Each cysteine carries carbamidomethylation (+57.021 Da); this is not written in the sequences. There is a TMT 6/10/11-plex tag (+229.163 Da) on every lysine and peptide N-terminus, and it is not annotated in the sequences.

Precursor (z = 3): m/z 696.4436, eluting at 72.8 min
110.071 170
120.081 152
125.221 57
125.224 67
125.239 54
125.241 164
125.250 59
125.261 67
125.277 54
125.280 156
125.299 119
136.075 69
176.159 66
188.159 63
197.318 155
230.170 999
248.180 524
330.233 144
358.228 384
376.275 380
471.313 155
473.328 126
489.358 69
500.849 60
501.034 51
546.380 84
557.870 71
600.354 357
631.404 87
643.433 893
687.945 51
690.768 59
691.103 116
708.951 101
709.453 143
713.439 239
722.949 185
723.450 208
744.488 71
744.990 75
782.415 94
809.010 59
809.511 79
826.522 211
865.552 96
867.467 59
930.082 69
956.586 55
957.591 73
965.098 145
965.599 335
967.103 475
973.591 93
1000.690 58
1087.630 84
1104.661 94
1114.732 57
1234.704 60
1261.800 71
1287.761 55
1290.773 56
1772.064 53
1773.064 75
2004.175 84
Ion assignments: y1 = 376.275, y2 = 489.358, y3 = 546.380, y4 = 643.433, y5 = 1000.690, y5^2+ = 500.849, y6 = 1114.732, y6^2+ = 557.870, y7 = 1261.800, y7^2+ = 631.404, y8^2+ = 687.945, y9^2+ = 744.488, y10^2+ = 809.010, y11^2+ = 865.552, b1 = 358.228, b2 = 471.313, b3 = 600.354, b4 = 713.439, b5 = 826.522, b6 = 973.591, b7 = 1087.630, b8^2+ = 722.949, a1 = 330.233, precursor-17^3+ = 690.768, F immonium = 120.081, cleaved tag = 230.170, precursor-17^3+ isotope = 691.103, b8^2+ isotope = 723.450, y9^2+ isotope = 744.990, y10^2+ isotope = 809.511
Proposed peptide: QLELLFNKPGLK
Confidence in the match: high, 99%
Molecular formula: C90[13C]12H170N19[15N]3O23
Monoisotopic mass: 2086.3123 Da
Bonds covered: 11 of 11
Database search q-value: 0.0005
Protein: NADP-dependent oxidoreductase domain-containing protein (akr1d1, A0A8C5AUB8)

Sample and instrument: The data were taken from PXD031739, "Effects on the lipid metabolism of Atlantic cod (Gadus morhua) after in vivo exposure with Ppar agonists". Organism of origin: Gadus morhua. The protein sample was treated with trypsin for digestion. Recorded with HCD fragmentation (instrument: Q Exactive).